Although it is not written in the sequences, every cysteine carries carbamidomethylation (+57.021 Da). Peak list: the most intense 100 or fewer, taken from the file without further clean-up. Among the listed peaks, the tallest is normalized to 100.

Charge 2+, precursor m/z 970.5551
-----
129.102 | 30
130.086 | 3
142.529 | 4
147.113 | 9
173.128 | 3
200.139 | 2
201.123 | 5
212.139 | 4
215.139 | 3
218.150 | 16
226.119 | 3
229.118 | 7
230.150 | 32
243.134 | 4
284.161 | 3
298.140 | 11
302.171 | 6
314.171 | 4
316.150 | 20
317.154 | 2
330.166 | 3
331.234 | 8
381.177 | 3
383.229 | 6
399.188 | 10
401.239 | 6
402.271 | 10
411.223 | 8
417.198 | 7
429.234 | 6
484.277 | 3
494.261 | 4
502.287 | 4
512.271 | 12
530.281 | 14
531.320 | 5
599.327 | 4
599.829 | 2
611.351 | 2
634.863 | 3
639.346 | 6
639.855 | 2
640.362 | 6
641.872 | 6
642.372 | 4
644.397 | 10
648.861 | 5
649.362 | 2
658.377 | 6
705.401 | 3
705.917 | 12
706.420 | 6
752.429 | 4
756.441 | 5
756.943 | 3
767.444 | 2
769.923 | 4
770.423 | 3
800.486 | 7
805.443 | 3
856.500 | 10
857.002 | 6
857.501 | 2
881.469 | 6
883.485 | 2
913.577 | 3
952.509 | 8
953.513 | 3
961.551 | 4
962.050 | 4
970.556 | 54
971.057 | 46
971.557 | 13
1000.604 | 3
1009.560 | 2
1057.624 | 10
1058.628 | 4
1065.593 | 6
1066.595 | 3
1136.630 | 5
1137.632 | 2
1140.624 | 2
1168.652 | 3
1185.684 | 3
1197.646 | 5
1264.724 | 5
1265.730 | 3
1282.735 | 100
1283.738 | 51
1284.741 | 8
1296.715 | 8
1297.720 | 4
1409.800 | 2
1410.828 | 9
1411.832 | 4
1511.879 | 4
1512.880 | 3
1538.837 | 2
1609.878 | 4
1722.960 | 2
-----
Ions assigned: 147.113 y1, 218.150 y2, 331.234 y3, 402.271 y4, 644.397 y6, 800.486 y8, 913.577 y9, 1000.604 y10, 1057.624 y11, 1185.684 y12, 1282.735 y13, 641.872 y13^2, 1410.828 y14, 705.917 y14^2, 1511.879 y15, 756.441 y15^2, 856.500 y17^2, 229.118 b2, 316.150 b3, 429.234 b4, 530.281 b5, 658.377 b6, 883.485 b8, 1140.624 b11, 1197.646 b12, 599.327 b12^2, 1296.715 b13, 648.861 b13^2, 1409.800 b14, 705.401 b14^2, 1538.837 b15, 769.923 b15^2, 1609.878 b16, 805.443 b16^2, 1722.960 b17, 129.102 y1-H2O, 130.086 y1-NH3, 200.139 y2-H2O, 1168.652 y12-NH3, 1264.724 y13-H2O, 298.140 b3-H2O, 411.223 b4-H2O, 512.271 b5-H2O, 640.362 b6-H2O, 639.855 b13-H2O^2, 201.123 a2, 401.239 a4, 502.287 a5, 961.551 precursor-H2O^2, 970.556 precursor^2, 212.139 int(TK-H2O), 215.139 int(LT), 226.119 int(PQ), 230.150 int(TK), 243.134 int(LE), 284.161 int(SLT-H2O), 302.171 int(SLT), 314.171 int(LEA), 417.198 int(DSLT), 317.154 b3 iso1, 599.829 b12^2 iso1, 642.372 y13^2 iso1, 649.362 b13^2 iso1, 706.420 y14^2 iso1, 756.943 y15^2 iso1, 770.423 b15^2 iso1, 857.002 y17^2 iso1, 857.501 y17^2 iso2, 962.050 precursor-H2O^2 iso1, 971.057 precursor^2 iso1, 971.557 precursor^2 iso2, 1058.628 y11 iso1, 1265.730 y13-H2O iso1, 1283.738 y13 iso1, 1284.741 y13 iso2, 1297.720 b13 iso1, 1411.832 y14 iso1, 1512.880 y15 iso1
Candidate: LDSLTKPQGSLGVLEALAK
Reliability: 0.99
Chemical formula: C86H150N22O28
Theoretical neutral mass: 1939.0990 Da
Intensity explained: 89%
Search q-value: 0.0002
Order taken from the database: L1-D2

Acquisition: For digestion, trypsin was used. The instrument in this experiment was Orbitrap Exploris 480; ions were fragmented by HCD.